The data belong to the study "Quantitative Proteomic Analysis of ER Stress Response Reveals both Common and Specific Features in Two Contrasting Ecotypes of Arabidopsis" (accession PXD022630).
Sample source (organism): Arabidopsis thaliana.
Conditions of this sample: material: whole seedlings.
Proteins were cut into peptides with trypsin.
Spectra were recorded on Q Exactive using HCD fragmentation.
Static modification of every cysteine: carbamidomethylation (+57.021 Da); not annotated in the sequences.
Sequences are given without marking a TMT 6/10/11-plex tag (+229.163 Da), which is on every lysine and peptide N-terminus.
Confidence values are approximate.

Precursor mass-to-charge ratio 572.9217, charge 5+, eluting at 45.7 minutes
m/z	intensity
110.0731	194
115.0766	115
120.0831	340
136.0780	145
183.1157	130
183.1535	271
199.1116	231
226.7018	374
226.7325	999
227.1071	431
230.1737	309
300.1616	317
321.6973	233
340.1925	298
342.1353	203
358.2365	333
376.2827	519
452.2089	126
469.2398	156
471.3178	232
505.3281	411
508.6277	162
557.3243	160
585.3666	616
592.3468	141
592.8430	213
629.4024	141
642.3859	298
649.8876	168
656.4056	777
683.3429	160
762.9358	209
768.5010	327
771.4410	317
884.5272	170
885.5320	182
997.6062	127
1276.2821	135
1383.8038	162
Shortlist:
  QLNAPLEEVDPEIADIIEHEK - 99%
PTMs: only the fixed ones
Calculated monoisotopic mass: 2859.5271 Da
Precursor error: +15.7 ppm
Matched intensity: 61%
Bond coverage: 11 of 20
Precursor neutral mass: 2859.572 Da
Order not fixed by the main ion series: P5-I13, A14-D15
Annotation: 376.28 -> y1, 505.33 -> y2, 642.39 -> y3, 321.70 -> y3 2+, 771.44 -> y4, 884.53 -> y5, 997.61 -> y6, 592.35 -> y8 2+, 358.24 -> b1, 471.32 -> b2, 585.37 -> b3, 656.41 -> b4, 199.11 -> internal-PE-CO, 227.11 -> internal-PE, 300.16 -> internal-IAD, 340.19 -> internal-PLE, 342.14 -> internal-DPE, 469.24 -> internal-PLEE, 683.34 -> internal-PLEEVD, 110.07 -> H immonium, 230.17 -> tag ion, 885.53 -> y5 13C